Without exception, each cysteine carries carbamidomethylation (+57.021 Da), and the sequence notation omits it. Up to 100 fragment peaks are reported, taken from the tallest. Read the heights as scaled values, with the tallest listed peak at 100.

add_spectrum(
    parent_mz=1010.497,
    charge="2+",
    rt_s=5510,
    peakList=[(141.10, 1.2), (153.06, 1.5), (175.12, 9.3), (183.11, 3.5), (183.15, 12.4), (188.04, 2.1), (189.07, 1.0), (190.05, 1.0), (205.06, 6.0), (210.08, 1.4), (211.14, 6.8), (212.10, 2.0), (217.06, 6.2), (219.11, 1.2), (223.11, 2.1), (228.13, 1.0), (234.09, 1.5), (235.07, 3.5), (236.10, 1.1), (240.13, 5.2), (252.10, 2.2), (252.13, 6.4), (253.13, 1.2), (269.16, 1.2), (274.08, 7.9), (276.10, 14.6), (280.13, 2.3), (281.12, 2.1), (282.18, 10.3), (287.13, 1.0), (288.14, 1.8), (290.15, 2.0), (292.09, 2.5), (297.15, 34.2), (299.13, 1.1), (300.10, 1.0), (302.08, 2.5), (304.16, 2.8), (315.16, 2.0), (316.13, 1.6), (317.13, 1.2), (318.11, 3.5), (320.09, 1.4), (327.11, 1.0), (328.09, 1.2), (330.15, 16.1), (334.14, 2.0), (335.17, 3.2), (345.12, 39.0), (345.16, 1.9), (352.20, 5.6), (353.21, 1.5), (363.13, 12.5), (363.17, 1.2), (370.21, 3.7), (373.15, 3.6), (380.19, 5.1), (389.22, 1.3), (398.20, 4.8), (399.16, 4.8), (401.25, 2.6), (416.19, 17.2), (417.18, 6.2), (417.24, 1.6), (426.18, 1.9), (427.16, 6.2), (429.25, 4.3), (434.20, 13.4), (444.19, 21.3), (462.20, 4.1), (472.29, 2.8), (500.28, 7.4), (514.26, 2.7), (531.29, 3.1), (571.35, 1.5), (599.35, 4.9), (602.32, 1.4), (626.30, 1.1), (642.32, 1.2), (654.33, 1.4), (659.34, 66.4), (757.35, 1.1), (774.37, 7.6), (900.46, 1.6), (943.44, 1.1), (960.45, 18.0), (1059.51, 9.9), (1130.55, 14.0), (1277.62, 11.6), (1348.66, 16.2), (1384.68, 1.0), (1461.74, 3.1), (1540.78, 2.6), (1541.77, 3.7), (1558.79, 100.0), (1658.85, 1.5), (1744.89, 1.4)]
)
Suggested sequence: AGM[Oxidation]SVPIAFAVWDGANIER (firm)
Mods: oxidation on M3; Molecular formula: C90H138N24O27S; Calculated mass: 2018.9884 Da; Cleavages seen: 16 of 18; Protein match: Putative Nitrite oxidoreductase, membrane subunit (NITMOv2_3624, A0A0K2GGE5); Location: 284-302
Labelled peaks: {"175.12": "y1", "183.15": "internal PI-28", "205.06": "internal GM[Oxidation]", "211.14": "internal PI", "212.10": "b3-64", "217.06": "internal M[Oxidation]S-18", "219.11": "internal AF", "228.13": "internal NI", "235.07": "internal M[Oxidation]S", "274.08": "internal GM[Oxidation]S-18", "276.10": "b3", "282.18": "internal PIA", "287.13": "y2-17", "290.15": "internal AFA", "292.09": "internal GM[Oxidation]S", "299.13": "b4-64", "304.16": "y2", "316.13": "internal M[Oxidation]SV-18", "334.14": "internal M[Oxidation]SV", "345.12": "b4-18", "363.13": "b4", "389.22": "internal AFAV", "398.20": "b5-64", "417.24": "y3", "429.25": "internal PIAF", "434.20": "a5", "444.19": "b5-18", "462.20": "b5", "500.28": "internal PIAFA", "514.26": "y4-17", "531.29": "y4", "599.35": "internal PIAFAV", "602.32": "y5", "642.32": "y6-17", "654.33": "b7-18", "659.34": "y6", "757.35": "y7-17", "774.37": "y7", "960.45": "y8", "1059.51": "y9", "1130.55": "y10", "1277.62": "y11", "1348.66": "y12", "1461.74": "y13", "1540.78": "y14-18", "1541.77": "y14-17", "1558.79": "y14", "1744.89": "y16"}

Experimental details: Species of origin: Nitrospira moscoviensis. Sample details: run type: fraction series; strain: M-1; genome: NZ_CP011801.1; material: cells; medium: NOB mineral salts medium with nitrite; setting: membrane bioreactor, steady state; extract: soluble protein fraction, high pH reversed-phase fractionated; fraction: high pH fraction 7. Proteins were proteolysed with trypsin. Instrument = Q Exactive.